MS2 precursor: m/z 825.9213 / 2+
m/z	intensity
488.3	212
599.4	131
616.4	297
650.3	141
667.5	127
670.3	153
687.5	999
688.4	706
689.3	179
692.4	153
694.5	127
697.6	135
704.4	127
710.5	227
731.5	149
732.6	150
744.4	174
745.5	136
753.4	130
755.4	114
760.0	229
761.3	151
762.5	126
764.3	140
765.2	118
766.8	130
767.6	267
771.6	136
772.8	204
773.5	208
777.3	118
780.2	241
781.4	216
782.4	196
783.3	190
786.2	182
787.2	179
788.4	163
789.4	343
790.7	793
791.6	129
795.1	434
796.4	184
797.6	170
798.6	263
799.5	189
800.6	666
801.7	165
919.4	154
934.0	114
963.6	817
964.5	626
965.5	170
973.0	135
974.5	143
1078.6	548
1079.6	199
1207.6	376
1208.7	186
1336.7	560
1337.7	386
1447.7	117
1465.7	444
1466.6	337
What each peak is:
* 488.3 = y4
* 616.4 = y5 +Q
* 687.5 = y6 +A
* 800.6 = y7 +I
* 963.6 = y8 +Y
* 1078.6 = y9 +D
* 1207.6 = y10 +E
* 1336.7 = y11 +E
* 1465.7 = y12 +E
* 599.4 = y5-NH3
* 1447.7 = y12-H2O
* 670.3 = b5-H2O
* 801.7 = y7 iso1
* 1079.6 = y9 iso1
* 1208.7 = y10 iso1
* 1337.7 = y11 iso1
* 1466.6 = y12 iso1
ID: (cam)-KEEEDYIAQTLVR
Certainty: 0.80
Could also be: K(cam)EEEDYIAQTLVR, probability 0.05
These differ only in where the modification sits.
From protein: Paramyosin, short form (Prm, P35416) | Protein's organism: Drosophila melanogaster

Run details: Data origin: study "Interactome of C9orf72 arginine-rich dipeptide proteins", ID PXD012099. The sample was obtained from Drosophila melanogaster. The sample: material: brain (adult neurons); genotype: elavGS-driven polyPR (90-100 repeats) with GSTAP tag; treatment: bait: polyPR; extract: tandem affinity purification (GSTAP). The digestion used trypsin. Peptides were fragmented with CID and the spectra were recorded on LTQ Orbitrap Velos. Expect fragment mass errors of up to 0.5 m/z.